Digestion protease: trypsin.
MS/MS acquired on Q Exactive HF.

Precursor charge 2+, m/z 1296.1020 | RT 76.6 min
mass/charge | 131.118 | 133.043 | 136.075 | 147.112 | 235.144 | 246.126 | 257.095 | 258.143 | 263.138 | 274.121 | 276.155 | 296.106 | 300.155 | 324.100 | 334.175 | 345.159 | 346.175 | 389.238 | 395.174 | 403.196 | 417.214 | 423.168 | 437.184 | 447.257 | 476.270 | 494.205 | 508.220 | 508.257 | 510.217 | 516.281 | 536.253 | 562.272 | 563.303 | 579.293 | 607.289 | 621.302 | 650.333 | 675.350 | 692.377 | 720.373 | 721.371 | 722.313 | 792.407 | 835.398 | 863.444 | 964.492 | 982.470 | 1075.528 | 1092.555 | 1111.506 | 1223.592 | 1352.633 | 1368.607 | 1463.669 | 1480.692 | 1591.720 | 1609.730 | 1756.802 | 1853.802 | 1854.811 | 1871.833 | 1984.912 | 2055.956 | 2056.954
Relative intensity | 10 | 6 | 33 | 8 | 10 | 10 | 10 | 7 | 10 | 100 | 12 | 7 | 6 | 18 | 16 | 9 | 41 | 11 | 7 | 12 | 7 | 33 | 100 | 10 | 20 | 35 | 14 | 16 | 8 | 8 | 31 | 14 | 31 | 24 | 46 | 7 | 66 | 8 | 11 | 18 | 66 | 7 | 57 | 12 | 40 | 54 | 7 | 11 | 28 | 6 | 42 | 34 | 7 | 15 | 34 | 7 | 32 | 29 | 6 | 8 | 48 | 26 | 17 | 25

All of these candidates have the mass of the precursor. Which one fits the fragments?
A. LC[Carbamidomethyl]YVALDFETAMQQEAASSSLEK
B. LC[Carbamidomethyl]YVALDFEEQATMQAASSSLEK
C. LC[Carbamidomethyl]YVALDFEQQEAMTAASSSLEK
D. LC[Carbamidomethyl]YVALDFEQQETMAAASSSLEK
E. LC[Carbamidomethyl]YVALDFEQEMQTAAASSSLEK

The peptide is LC[Carbamidomethyl]YVALDFEQEMQTAAASSSLEK (E). Totals of matched b and y ions: 22 for A, 24 for B, 23 for C, 24 for D and 28 for E.

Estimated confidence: 0.99
Fragment annotation:
Imm-C(cam): 133.043
Imm-Y: 136.075
y1: 147.112
int. YV-CO: 235.144
a2: 246.126
y2-H2O: 258.143
int. YV: 263.138
b2: 274.121
y2: 276.155
int. C[Carbamidomethyl]Y-CO: 296.106
int. ALD: 300.155
int. C[Carbamidomethyl]Y: 324.100
int. YVA: 334.175
y3: 389.238
int. C[Carbamidomethyl]YV: 423.168
b3: 437.184
int. YVAL: 447.257
y4: 476.270
int. C[Carbamidomethyl]YVA: 494.205
a4: 508.257
b4: 536.253
y5: 563.303
a5: 579.293
b5: 607.289
y6: 650.333
a6: 692.377
b6: 720.373
y7: 721.371
y8: 792.407
b7: 835.398
y9: 863.444
y10: 964.492
b8: 982.470
y11-NH3: 1075.528
y11: 1092.555
b9: 1111.506
y12: 1223.592
y13: 1352.633
b11: 1368.607
y14-NH3: 1463.669
y14: 1480.692
y15-H2O: 1591.720
y15: 1609.730
y16: 1756.802
b16-NH3: 1853.802
y17-NH3: 1854.811
y17: 1871.833
y18: 1984.912
y19: 2055.956
y19 13C: 2056.954